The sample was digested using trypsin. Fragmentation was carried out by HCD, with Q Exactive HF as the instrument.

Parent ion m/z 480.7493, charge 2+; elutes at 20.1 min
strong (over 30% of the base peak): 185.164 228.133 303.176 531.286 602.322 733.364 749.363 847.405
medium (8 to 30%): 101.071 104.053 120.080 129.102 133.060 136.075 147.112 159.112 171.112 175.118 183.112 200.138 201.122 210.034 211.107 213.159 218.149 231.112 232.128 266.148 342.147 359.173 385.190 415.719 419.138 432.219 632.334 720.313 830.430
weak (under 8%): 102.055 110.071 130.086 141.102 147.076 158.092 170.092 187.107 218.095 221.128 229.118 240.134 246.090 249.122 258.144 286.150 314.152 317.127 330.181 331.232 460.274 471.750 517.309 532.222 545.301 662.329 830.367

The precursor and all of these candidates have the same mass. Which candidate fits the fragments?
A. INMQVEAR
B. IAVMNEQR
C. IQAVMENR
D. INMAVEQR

INMAVEQR, candidate D.

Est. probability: 0.99
Fragment annotation: y(1) (175.118); y(2) (303.176); y(3) (432.219); y(4) (531.286); y(4)(2+) (266.148); y(5) (602.322); y(6) (733.364); y(7) (847.405); b(2) (228.133); b(3) (359.173); y(1)-17 (158.092); y(2)-17 (286.150); b(2)-17 (211.107); b(3)-17 (342.147); a(2) (200.138); AV internal (171.112); VE-28 internal (201.122); NM-28 internal (218.095); VE internal (229.118); NM internal (246.090); NMA internal (317.127); imm. Q (101.071); imm. E (102.055); imm. M (104.053)